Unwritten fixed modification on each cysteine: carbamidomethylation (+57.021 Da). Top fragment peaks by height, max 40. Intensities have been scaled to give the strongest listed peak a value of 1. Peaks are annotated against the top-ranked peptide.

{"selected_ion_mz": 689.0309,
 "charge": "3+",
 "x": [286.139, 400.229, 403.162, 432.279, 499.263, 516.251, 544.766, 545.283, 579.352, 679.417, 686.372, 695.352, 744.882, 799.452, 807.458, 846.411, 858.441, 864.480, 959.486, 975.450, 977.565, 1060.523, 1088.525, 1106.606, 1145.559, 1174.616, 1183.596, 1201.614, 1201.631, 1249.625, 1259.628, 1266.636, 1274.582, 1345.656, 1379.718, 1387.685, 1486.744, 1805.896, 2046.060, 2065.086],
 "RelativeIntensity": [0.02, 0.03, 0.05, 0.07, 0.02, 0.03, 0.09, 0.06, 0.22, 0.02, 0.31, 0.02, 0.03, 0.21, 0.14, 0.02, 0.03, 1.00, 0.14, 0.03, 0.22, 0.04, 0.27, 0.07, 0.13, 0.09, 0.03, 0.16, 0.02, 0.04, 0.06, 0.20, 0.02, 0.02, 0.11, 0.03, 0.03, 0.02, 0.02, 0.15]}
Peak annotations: 432.28 y(3), 579.35 y(4), 807.46 y(6), 864.48 y(7), 977.57 y(8), 1106.61 y(9), 1266.64 y(10), 1379.72 y(11), 686.37 b(6), 799.45 b(7), 400.23 b(7)++, 959.49 b(8), 1088.53 b(9), 544.77 b(9)++, 1201.61 b(10), 1387.69 b(12), 1486.74 b(13), 1183.60 b(10)-H2O, 2065.09 p, 286.14 int. GEV, 403.16 int. ICE, 516.25 int. IICE
Proposed peptides: {"TKDDIIICEIGEVFK(hib)AK": "fairly high"}
Chemical formula: C92H153N21O30S; Theoretical neutral mass: 2064.0813 Da; Mass error: -5.0 ppm; Matched intensity: 84%; Bonds covered: 9 of 16; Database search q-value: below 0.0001; Order not shown by the fragments: T1-I6, K15-K17

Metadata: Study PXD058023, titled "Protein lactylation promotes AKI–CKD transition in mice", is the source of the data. The sample originates from Mus musculus. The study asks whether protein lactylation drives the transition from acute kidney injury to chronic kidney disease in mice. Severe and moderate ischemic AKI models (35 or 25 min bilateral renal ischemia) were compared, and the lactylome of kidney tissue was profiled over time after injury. Conditions of this sample: material: kidney. The enzyme used for digestion was trypsin. MS instrument: timsTOF Pro. These are deconvoluted peaks, so an ion of higher charge, the precursor included, can appear at its 1+ m/z.